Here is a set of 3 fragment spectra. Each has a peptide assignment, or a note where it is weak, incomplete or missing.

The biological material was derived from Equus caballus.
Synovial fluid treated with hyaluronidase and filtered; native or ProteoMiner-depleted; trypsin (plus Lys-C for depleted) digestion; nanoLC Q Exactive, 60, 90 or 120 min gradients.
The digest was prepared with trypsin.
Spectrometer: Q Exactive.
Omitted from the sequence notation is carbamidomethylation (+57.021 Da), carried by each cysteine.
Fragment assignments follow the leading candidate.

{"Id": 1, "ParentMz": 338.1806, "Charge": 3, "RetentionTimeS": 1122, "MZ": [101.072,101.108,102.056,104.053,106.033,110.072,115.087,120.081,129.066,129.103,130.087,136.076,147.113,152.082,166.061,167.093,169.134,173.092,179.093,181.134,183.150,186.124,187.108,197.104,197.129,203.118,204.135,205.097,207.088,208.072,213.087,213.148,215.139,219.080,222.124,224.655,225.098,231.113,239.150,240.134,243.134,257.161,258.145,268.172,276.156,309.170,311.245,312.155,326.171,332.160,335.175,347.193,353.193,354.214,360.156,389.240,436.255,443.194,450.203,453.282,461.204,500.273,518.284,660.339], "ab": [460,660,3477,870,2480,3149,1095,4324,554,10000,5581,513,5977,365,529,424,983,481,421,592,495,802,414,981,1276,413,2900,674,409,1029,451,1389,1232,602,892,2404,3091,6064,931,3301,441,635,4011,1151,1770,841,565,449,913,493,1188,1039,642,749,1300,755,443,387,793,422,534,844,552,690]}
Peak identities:
m/z 147.113: y1
m/z 204.135: y2
m/z 335.175: y3
m/z 450.203: y4
m/z 660.339: y6
m/z 309.170: y8³⁺
m/z 225.098: b2
m/z 353.193: b3
m/z 129.103: y1-H2O
m/z 130.087: y1-NH3
m/z 186.124: y2-H2O
m/z 187.108: y2-NH3
m/z 207.088: b2-H2O
m/z 197.104: a2
m/z 326.171: internal-PLD
m/z 360.156: internal-LDM
m/z 101.108: imm. K
m/z 104.053: imm. M
m/z 110.072: imm. H
Possible sequences: {"SHKPLDMGK": "99%"}
Modified residues: none
Formula: C43H73N13O13S
Theoretical neutral mass: 1011.5172 Da
Precursor error: +2.8 ppm
Protein: C4a anaphylatoxin (LOC100059239, A0A9L0R7H5)

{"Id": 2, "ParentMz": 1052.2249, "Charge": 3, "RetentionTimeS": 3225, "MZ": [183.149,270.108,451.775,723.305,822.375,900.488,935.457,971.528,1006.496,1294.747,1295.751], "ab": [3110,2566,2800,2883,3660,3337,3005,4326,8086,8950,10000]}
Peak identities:
m/z 900.488: y9
m/z 971.528: y10
m/z 1294.747: y13
m/z 723.305: b7
m/z 822.375: b8
m/z 935.457: b9
m/z 1006.496: b10
m/z 270.108: internal-PDG
m/z 1295.751: y13 isotope
Possible sequences: {"DGQEHGVVLAPDGSTVAVQPLLAGLEAGLQGR": "60%"}

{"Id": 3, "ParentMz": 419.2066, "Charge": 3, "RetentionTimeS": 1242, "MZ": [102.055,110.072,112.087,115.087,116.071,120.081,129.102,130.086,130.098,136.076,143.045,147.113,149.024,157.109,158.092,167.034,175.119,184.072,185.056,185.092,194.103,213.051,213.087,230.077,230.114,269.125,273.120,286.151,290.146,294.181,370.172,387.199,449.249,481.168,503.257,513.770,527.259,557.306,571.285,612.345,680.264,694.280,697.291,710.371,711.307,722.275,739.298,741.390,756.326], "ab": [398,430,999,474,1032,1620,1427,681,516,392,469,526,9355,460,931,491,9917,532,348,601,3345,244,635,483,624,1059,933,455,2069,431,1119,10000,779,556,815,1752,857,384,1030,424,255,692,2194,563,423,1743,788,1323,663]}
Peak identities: none made
Possible sequences: no confident match